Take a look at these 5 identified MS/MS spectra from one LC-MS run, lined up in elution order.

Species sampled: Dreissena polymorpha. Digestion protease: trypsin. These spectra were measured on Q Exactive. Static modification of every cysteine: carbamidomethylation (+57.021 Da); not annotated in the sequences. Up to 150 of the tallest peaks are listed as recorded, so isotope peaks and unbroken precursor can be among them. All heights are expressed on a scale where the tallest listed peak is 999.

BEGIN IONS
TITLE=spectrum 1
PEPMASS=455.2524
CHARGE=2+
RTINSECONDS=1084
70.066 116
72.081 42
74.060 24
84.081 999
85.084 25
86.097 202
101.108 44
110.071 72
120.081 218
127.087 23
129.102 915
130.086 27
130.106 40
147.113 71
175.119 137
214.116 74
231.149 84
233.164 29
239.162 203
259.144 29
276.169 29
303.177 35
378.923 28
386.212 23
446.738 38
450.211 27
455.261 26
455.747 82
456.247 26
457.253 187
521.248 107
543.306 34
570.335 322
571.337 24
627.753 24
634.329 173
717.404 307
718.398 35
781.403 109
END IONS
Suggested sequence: KFIAM[Oxidation]AGR [near certain, 99%]
PTMs: oxidation on M5 | Order not shown by the fragments: A6-G7
Interpreted peaks: 84.081: K-NH3 immonium | 85.084: K-NH3 immonium 13C | 86.097: L/I immonium | 101.108: a1+ | 120.081: F immonium | 175.119: y1+ | 259.144: b2-NH3+ | 276.169: b2+ | 303.177: y3+ | 386.212: y4-CH4SO+ | 446.738: precursor-NH3++ | 450.211: y4+ | 457.253: y5-CH4SO+ | 521.248: y5+ | 570.335: y6-CH4SO+ | 571.337: y6-CH4SO+ 13C | 634.329: y6+ | 717.404: y7-CH4SO+ | 781.403: y7+

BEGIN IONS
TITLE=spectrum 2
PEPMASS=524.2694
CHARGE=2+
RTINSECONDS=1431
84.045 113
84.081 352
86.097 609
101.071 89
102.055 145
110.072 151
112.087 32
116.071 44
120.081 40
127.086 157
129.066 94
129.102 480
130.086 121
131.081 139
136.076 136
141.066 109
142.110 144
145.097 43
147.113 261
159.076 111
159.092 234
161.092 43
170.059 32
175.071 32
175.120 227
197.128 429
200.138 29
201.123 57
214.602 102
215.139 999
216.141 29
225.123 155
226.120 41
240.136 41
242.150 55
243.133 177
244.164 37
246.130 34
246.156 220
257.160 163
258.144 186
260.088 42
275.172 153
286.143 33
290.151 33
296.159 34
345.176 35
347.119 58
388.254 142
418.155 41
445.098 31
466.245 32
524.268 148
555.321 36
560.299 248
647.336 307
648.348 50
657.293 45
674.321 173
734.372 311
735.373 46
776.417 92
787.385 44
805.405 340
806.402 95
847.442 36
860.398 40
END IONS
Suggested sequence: ELASSGDIQK [near certain, 99%]
PTMs: none | Order not shown by the fragments: E1-L2, G6-D7
Interpreted peaks: 84.045: E-H2O immonium | 84.081: K-NH3 immonium | 86.097: L/I immonium | 101.071: Q immonium | 102.055: a1+ | 129.102: y1-H2O+ | 130.086: y1-NH3+ | 131.081: int. AS-CO | 141.066: int. AS-H2O | 147.113: y1+ | 159.076: int. AS | 175.071: int. SS | 215.139: a2+ | 216.141: a2+ 13C | 225.123: b2-H2O+ | 242.150: int. IQ | 243.133: b2+ | 257.160: y2-H2O+ | 258.144: y2-NH3+ | 260.088: int. SGD | 275.172: y2+ | 296.159: b3-H2O+ | 347.119: int. SSGD | 388.254: y3+ | 524.268: precursor++ | 560.299: y5+ | 647.336: y6+ | 734.372: y7+ | 735.373: y7+ 13C | 787.385: y8-H2O+ | 805.405: y8+ | 806.402: y8+ 13C

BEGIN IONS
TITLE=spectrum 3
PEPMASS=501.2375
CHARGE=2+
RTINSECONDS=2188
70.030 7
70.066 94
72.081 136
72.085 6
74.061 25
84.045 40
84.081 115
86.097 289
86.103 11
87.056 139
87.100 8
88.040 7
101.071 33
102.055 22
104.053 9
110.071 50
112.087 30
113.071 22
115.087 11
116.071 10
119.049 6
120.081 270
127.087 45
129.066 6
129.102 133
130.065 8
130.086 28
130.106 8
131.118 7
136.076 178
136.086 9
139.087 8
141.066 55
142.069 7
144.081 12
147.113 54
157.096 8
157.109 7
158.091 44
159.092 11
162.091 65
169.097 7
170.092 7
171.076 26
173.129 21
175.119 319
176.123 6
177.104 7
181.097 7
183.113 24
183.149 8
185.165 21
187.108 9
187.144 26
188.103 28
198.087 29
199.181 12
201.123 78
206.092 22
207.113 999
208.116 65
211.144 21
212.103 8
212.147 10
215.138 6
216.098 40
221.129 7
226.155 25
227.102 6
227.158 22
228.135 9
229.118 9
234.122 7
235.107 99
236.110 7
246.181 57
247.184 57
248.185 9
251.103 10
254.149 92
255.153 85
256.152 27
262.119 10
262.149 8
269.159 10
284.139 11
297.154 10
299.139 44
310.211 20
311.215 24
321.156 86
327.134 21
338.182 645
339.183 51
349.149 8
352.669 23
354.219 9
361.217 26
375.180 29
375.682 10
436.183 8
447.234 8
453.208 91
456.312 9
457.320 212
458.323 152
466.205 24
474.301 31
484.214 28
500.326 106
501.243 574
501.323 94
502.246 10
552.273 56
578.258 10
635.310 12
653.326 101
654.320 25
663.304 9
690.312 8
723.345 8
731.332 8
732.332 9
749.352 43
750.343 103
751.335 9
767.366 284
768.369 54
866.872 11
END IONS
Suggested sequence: SFNTVDYR [near certain, 99%]
PTMs: none | Order not shown by the fragments: S1-F2
Interpreted peaks: 72.081: V immonium | 74.061: T immonium | 87.056: N immonium | 88.040: D immonium | 112.087: R-NH3 immonium | 120.081: F immonium | 136.076: Y immonium | 157.109: y1-H2O+ | 158.091: y1-NH3+ | 173.129: int. TV-CO | 175.119: y1+ | 176.123: y1+ 13C | 183.113: int. TV-H2O | 188.103: int. NT-CO | 198.087: int. NT-H2O | 201.123: int. TV | 207.113: a2+ | 208.116: a2+ 13C | 216.098: int. NT | 234.122: int. FN-CO | 235.107: b2+ | 236.110: b2+ 13C | 262.119: int. FN | 321.156: a3+ | 338.182: y2+ | 339.183: y2+ 13C | 349.149: b3+ | 375.180: y6-H2O++ | 375.682: y6-H2O++ 13C | 436.183: y3-NH3+ | 453.208: y3+ | 552.273: y4+ | 635.310: y5-H2O+ | 653.326: y5+ | 749.352: y6-H2O+ | 750.343: y6-NH3+ | 767.366: y6+ | 768.369: y6+ 13C

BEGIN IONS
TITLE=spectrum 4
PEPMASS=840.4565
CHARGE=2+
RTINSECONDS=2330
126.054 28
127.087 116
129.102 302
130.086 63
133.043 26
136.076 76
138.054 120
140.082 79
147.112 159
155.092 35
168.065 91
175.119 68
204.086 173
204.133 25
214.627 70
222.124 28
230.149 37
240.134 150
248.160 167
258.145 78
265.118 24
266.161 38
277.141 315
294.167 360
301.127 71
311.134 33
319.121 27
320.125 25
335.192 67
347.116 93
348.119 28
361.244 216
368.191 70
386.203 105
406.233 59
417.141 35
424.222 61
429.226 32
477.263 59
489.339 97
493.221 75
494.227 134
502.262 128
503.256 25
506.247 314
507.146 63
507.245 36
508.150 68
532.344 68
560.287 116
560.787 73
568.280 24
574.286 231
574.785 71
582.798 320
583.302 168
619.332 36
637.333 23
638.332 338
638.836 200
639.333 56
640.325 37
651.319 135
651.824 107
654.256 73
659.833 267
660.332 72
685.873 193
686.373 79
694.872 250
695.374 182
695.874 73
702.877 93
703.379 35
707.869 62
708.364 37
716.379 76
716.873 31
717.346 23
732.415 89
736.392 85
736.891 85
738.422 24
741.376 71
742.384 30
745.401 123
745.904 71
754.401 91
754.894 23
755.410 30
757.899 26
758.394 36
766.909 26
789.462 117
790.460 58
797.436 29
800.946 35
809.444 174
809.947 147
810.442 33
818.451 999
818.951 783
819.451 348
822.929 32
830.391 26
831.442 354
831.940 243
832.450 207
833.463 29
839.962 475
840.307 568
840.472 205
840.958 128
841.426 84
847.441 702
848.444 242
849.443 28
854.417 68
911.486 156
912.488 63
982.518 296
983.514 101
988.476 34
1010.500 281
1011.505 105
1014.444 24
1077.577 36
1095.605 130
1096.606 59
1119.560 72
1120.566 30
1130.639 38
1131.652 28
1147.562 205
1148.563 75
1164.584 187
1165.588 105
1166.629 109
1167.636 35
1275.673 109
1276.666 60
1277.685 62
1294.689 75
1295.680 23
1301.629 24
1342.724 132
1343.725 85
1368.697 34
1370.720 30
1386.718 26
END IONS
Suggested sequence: EKQQAIAGITYAASTK [very likely, 90%]
PTMs: none | Order not shown by the fragments: E1-K2, G8-I9
Interpreted peaks: 129.102: y1-H2O+ | 130.086: y1-NH3+ | 136.076: Y immonium | 147.112: y1+ | 230.149: a2+ | 240.134: b2-H2O+ | 248.160: y2+ | 258.145: b2+ | 335.192: y3+ | 368.191: b3-H2O+ | 386.203: b3+ | 406.233: y4+ | 477.263: y5+ | 568.280: b5-NH3+ | 640.325: y6+ | 702.877: y14-H2O++ | 703.379: y14-H2O++ 13C | 707.869: b14-H2O++ | 708.364: b14-H2O++ 13C | 741.376: y7+ | 742.384: y7+ 13C | 758.394: b15-H2O++ | 831.442: precursor-H2O++ | 831.940: precursor-H2O++ 13C | 832.450: precursor-H2O++ 13C2 | 911.486: y9+ | 912.488: y9+ 13C | 982.518: y10+ | 983.514: y10+ 13C | 1077.577: y11-H2O+ | 1095.605: y11+ | 1096.606: y11+ 13C | 1166.629: y12+ | 1167.636: y12+ 13C | 1277.685: y13-NH3+ | 1294.689: y13+

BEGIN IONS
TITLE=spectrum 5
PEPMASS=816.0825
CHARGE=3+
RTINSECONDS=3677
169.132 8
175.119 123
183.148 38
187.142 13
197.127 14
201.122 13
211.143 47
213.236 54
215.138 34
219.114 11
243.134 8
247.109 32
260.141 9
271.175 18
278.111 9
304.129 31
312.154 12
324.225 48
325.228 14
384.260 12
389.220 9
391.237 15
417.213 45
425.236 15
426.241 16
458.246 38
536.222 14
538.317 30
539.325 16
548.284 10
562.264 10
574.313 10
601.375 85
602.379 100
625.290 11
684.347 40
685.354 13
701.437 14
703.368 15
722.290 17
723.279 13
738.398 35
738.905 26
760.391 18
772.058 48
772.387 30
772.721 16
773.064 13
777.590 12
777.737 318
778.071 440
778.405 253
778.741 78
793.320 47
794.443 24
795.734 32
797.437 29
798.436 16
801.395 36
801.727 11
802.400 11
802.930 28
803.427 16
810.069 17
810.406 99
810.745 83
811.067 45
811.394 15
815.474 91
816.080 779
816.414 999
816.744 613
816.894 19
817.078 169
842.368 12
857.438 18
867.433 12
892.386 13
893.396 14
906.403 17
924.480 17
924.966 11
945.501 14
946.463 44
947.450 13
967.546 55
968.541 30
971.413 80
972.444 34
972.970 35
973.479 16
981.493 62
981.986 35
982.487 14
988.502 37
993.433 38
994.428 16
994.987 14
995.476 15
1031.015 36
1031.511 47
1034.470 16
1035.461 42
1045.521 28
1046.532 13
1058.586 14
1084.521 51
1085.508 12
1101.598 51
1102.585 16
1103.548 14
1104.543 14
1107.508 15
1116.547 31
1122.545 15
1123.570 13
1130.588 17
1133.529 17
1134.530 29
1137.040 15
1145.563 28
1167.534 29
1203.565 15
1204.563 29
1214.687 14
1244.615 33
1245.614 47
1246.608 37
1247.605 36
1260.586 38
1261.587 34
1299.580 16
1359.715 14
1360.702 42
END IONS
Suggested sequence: DNRVNNEELTNYGLISRPWR [very likely, 90%]
PTMs: none | Order not shown by the fragments: N2-R3, T10-N11, Y12-R17, P18-W19
Interpreted peaks: 175.119: y1+ | 458.246: y3+ | 574.313: y9++ | 684.347: y5-NH3+ | 685.354: y5-NH3+ 13C | 738.398: y12++ | 738.905: y12++ 13C | 777.737: y19+++ | 778.071: y19+++ 13C | 778.405: y19+++ 13C2 | 778.741: y19+++ 13C3 | 797.437: y6-NH3+ | 798.436: y6-NH3+ 13C | 802.930: y13++ | 803.427: y13++ 13C | 810.069: precursor-H2O+++ | 810.406: precursor-NH3+++ | 810.745: precursor-NH3+++ 13C | 816.080: precursor+++ | 816.414: precursor+++ 13C | 816.744: precursor+++ 13C2 | 817.078: precursor+++ 13C3 | 842.368: b7+ | 867.433: y14++ | 924.480: y15++ | 967.546: y8-NH3+ | 968.541: y8-NH3+ 13C | 971.413: b8+ | 972.970: y16-NH3++ | 973.479: y16-NH3++ 13C | 981.493: y16++ | 994.987: b17++ | 1031.015: y17++ | 1031.511: y17++ 13C | 1084.521: b9+ | 1130.588: y9-NH3+ | 1167.534: b10-H2O+ | 1299.580: b11+